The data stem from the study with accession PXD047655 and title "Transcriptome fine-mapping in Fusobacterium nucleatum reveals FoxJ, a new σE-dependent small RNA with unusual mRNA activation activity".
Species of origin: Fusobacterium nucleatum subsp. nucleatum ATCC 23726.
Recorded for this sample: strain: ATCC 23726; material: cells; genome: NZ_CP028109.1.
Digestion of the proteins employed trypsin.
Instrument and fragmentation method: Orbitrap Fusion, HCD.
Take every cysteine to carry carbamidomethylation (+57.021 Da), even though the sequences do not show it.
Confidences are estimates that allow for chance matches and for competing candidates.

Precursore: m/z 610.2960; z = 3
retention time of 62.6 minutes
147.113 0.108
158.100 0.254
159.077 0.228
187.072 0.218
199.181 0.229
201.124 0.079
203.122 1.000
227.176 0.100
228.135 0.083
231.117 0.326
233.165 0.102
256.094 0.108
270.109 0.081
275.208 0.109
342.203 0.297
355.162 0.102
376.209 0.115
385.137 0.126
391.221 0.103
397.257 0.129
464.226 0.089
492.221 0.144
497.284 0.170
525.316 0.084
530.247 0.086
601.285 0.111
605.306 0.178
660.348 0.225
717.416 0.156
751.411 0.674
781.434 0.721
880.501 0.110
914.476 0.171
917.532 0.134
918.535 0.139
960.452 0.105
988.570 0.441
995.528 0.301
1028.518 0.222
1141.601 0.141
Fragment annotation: y1 +K = 147.113, y3 +HI = 397.257, y4 +Q = 525.316, y6 +PE = 751.411, y6++ = 376.209, y7 +Y = 914.476, y8 +N = 1028.518, y9 +I = 1141.601, b2 +AD = 187.072, a2 = 159.077, internal EVI = 342.203, internal PEQ = 355.162, internal PEQH = 492.221, internal PEQHI = 605.306
Candidate: ADDGTEVINYPEQHIK, probability 99%
Elemental formula: C79H121N21O29
Precursor error: +1.2 ppm
Backbone bonds with an ion: 8 of 15
Protein: Uncharacterized protein (HMPREF0397_1984, D5RFJ9)